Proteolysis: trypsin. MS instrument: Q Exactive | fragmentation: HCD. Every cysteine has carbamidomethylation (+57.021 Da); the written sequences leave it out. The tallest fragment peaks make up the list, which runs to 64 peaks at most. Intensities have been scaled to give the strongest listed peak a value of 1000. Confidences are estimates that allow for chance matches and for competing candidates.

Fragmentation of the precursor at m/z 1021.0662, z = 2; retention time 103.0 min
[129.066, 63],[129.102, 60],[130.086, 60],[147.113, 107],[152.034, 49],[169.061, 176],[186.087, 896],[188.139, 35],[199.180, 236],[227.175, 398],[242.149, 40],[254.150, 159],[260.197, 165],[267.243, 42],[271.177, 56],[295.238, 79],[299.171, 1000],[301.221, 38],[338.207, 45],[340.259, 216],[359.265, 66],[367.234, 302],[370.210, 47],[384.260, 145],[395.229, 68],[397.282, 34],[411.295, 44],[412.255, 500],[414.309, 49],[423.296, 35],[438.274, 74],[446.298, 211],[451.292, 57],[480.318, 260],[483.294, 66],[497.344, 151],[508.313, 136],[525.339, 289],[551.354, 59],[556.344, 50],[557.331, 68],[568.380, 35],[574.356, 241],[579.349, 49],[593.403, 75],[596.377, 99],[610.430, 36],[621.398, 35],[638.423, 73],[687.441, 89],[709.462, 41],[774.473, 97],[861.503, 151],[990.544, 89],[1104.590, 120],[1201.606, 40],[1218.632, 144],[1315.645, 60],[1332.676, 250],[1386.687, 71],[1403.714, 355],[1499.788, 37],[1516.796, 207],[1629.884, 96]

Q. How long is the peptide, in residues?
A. 19 residues in total.

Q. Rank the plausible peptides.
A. {"GQILLLANNNESSIQSVIK": "99%"}

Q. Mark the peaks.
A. b3 299.171, b2 186.087, b4 412.255, int(IL) 227.175, y13 1403.714, b5 525.339, y12 1332.676, y5 574.356, int(IL-CO) 199.180, int(ILL) 340.259, y4 446.298, y14 1516.796, b2-NH3 169.061, y2 260.197, a5 497.344, y8 861.503, a4 384.260, y11 1218.632, b5-NH3 508.313, y10 1104.590, y1 147.113, y7 774.473, y15 1629.884, y9 990.544, y6 687.441, b6 638.423, y13-NH3 1386.687, y5-NH3 557.331, b4-NH3 395.229, y3 359.265, y1-NH3 130.086, y12-NH3 1315.645, y1-H2O 129.102, a3 271.177, y5-H2O 556.344, int(LLLA) 411.295, b7 709.462, y11-NH3 1201.606, int(QI) 242.149, a6 610.430, b6-NH3 621.398